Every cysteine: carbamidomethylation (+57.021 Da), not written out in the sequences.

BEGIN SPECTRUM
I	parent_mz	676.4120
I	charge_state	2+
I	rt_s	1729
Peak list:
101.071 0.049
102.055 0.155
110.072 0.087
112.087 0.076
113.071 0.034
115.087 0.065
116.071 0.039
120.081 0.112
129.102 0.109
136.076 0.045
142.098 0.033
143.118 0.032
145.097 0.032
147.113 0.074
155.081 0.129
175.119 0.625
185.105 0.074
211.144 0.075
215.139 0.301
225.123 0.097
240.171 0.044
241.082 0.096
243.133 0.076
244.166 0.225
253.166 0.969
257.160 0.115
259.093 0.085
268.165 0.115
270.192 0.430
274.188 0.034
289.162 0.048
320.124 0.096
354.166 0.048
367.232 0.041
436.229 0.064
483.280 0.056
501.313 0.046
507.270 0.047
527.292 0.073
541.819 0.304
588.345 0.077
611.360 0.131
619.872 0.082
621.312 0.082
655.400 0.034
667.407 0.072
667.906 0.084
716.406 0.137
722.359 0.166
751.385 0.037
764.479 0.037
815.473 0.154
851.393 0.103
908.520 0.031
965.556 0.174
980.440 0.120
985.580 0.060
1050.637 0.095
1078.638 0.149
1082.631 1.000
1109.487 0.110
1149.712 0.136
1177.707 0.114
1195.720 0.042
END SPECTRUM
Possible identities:
1) LRPGIVQSGGIVR	confident, 99%
PTMs: none | Chemical formula: C59H106N20O16 | Precursor mass error: -0.1 ppm | Share of listed intensity explained: 65% | Bond coverage: 10 of 12 | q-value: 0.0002 | Neutral mass: 1350.809 Da | Order not fixed by the main ion series: G4-I5
Assigned peaks: 101.071 -> imm. Q; 112.087 -> imm. R-17; 155.081 -> int PG; 175.119 -> y1; 253.166 -> b2-17; 257.160 -> y2-17; 268.165 -> int PGI; 270.192 -> b2; 274.188 -> y2; 367.232 -> int PGIV; 483.280 -> b10^2+; 501.313 -> y5; 541.819 -> y11^2+; 588.345 -> y6; 611.360 -> y12-17^2+; 619.872 -> y12^2+; 667.407 -> precursor-18^2+; 667.906 -> precursor-17^2+; 716.406 -> y7; 764.479 -> b7; 815.473 -> y8; 965.556 -> b10; 985.580 -> y10; 1050.637 -> a11; 1078.638 -> b11; 1082.631 -> y11; 1149.712 -> a12; 1177.707 -> b12

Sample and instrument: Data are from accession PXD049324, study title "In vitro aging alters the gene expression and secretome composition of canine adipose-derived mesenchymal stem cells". The sample comes from Canis lupus familiaris. Sample details: strain: adipose-derived mesenchymal stem cells; material: secretome (conditioned culture medium); health: healthy donor; medium: serum-free DMEM low glucose, 48 h; extract: TCA/deoxycholate protein precipitation, trypsin digest. The proteins were cleaved with trypsin. Mass spectrometer used: Q Exactive Plus.